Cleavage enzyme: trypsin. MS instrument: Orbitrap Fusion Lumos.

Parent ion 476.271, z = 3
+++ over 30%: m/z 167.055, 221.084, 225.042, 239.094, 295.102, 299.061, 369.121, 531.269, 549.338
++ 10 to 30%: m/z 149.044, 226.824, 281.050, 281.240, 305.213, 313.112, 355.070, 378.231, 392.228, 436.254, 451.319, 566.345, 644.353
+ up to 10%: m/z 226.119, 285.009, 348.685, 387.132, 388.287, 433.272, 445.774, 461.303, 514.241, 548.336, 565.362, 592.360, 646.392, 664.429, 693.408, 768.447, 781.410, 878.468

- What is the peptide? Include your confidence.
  {"[TMTpro]-MLPHIPQMR": 0.99}

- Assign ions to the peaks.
  y4	531.27
y5	644.35
y6	781.41
y7	878.47
b1	436.25
b2	549.34
b3	646.39
b4++	392.23
y4-NH3	514.24
tag ion	305.21

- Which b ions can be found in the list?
  b1, b2, b3 and b4.